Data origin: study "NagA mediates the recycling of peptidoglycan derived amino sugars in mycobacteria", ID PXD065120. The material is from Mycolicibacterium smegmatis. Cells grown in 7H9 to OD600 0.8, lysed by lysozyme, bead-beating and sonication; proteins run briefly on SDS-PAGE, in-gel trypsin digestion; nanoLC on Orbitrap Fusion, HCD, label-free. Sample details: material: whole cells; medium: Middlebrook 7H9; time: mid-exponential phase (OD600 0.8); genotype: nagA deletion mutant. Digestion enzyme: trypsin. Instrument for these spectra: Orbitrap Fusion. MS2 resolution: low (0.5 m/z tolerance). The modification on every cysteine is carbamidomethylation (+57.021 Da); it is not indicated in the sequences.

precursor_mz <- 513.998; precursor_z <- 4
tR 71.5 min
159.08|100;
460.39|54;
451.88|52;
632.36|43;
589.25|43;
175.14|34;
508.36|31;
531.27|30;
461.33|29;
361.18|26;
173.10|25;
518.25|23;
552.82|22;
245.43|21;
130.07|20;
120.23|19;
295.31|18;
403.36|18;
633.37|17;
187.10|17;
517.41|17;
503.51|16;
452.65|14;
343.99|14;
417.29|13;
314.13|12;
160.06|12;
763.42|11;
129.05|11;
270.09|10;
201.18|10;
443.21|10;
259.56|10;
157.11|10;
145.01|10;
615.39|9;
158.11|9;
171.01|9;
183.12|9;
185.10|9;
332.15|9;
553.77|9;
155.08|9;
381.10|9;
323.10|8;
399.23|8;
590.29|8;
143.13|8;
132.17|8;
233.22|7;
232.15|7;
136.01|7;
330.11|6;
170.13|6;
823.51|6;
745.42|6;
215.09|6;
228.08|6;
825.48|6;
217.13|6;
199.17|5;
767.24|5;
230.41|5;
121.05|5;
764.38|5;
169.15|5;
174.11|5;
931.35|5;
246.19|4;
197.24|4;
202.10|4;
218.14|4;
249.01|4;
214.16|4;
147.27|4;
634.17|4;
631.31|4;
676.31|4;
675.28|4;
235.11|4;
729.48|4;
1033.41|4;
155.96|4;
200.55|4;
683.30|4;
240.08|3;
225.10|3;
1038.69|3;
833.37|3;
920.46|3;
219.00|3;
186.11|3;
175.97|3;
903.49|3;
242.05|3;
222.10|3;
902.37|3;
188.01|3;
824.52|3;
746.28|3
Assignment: HEGGHAPFSLAWMTAVGER - 99%
Explained intensity: 54%
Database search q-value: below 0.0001
Stretches of unproven order: H1-G4, P7-F8, G17-E18
Fragment annotation: 159.08 (immonium W), 460.39 (y4), 451.88 (b9-H2O++), 632.36 (y6), 589.25 (b6), 175.14 (y1), 508.36 (b14+++ or b10-H2O++), 531.27 (y5), 361.18 (y3), 518.25 (b5), 552.82 (b11++), 120.23 (immonium F), 295.31 (b6++), 633.37 (y6 iso1), 517.41 (b10++), 417.29 (b8++), 763.42 (y7), 443.21 (y4-NH3), 259.56 (b5++), 157.11 (y1-H2O), 381.10 (b4), 590.29 (b6 iso1), 745.42 (y7-H2O), 764.38 (y7 iso1), 1033.41 (b10), 833.37 (b8), 920.46 (b9), 902.37 (b9-H2O), 746.28 (y7-H2O iso1)